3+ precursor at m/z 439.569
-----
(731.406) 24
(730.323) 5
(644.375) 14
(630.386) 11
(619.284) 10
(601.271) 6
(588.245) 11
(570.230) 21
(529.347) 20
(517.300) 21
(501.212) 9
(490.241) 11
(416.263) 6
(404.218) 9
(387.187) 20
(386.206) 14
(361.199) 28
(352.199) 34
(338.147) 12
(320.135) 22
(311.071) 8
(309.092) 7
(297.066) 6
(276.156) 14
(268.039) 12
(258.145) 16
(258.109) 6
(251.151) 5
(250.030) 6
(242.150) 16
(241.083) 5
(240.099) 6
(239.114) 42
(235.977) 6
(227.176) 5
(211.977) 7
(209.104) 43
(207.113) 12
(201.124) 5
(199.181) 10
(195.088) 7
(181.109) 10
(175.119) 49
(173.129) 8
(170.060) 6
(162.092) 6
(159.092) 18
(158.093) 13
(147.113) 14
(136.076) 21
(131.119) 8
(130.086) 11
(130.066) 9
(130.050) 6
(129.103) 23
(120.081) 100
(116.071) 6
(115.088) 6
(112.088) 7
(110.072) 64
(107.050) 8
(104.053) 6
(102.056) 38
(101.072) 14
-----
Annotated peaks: imm Q 101.07; imm E 102.06; imm H 110.07; y1-H2O 129.10; y2-NH3++ 130.07; y1-NH3 130.09; imm Y 136.08; y1 147.11; a2 181.11; b2 209.10; y2-H2O 258.15; y2 276.16; b3-H2O 320.14; b3 338.15; y3-H2O 386.21; y3-NH3 387.19; y3 404.22; b4 501.21; y4 517.30; b5-H2O 570.23; b5 588.25; y5 630.39
Best hit: HAEYSVILQEK
Assignment confidence: 0.99
Modified residues: none
Share of listed intensity explained: 43%
Backbone bonds with an ion: 9 of 10
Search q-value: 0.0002
From protein: PHD finger protein 10 (PHF10, Q8WUB8)
Position in protein: 158-168
Organism: Homo sapiens
Order taken from the database: H1-A2

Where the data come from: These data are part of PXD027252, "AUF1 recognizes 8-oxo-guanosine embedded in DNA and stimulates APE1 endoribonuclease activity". The sample derives from Homo sapiens. enzyme=trypsin. Spectra were acquired by HCD fragmentation; the instrument was Q Exactive.